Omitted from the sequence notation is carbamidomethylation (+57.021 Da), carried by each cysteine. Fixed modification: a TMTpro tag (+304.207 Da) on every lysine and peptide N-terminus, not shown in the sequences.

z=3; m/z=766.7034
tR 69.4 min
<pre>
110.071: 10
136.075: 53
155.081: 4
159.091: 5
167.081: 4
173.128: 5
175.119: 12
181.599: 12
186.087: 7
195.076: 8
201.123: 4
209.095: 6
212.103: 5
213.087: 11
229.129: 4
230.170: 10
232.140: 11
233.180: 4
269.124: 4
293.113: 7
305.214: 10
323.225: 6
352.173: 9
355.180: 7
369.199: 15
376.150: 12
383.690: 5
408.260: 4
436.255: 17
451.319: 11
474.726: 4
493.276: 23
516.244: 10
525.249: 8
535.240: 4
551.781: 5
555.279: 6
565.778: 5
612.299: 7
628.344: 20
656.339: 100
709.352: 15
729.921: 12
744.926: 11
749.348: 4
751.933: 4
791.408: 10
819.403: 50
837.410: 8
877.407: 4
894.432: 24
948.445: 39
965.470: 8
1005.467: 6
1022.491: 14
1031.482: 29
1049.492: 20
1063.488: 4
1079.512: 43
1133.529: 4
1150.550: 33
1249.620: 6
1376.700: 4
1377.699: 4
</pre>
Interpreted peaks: y1 +R (175.119); y2 +G (232.140); y3 +H (369.199); y4 +W (555.279); y5 +G (612.299); y6 +P (709.352); y6 2+ (355.180); y7 2+ +G (383.690); y8 +A (837.410); y9 +G (894.432); y10 +A (965.470); y11 +G (1022.491); y12 +G (1079.512); y13 +A (1150.550); y14 +V (1249.620); b1 +M (436.255); b2 +G (493.276); b3 +Y (656.339); b4 +Y (819.403); b5 +E (948.445); b6 +T (1049.492); y3-NH3 (352.173); y7-NH3 (749.348); y9-NH3 (877.407); y10-NH3 2+ (474.726); y11-NH3 (1005.467); y13-NH3 (1133.529); b6-H2O (1031.482); a1 (408.260); a3 (628.344); a4 (791.408); int(GP) (155.081); int(TV-CO) (173.128); int(AGG) (186.087); int(TV) (201.123); int(GPG) (212.103); int(YE) (293.113); int(PGWHG) (535.240); imm H (110.071); imm Y (136.075); imm W (159.091); whole tag (305.214)
Suggested sequence: MGYYETVAGGAGAGPGWHGR
Match probability: 0.99
Modified residues: only the fixed ones
Molecular formula: C96[13C]7H149N27[15N]2O29S
Precursor error: -3.8 ppm
Share of listed intensity explained: 81%
Bonds covered: 19 of 19
Source protein: 5-oxoprolinase (Oplah, Q8K010)
Protein's organism: Mus musculus
Stretches of unproven order: none

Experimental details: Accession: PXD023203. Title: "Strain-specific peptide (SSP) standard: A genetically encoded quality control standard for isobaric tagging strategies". organism=Mus musculus. Experimental condition: material: liver; mixed channels: liver from 8 mouse strains (129S1/SvImJ, A/J, C57BL/6J, CAST/EiJ, NOD/ShiLtJ, NZO/HlLtJ, PWK/PhJ, WSB/EiJ). Digestion protease: trypsin. Peptides were fragmented with HCD and the spectra were recorded on Orbitrap Eclipse.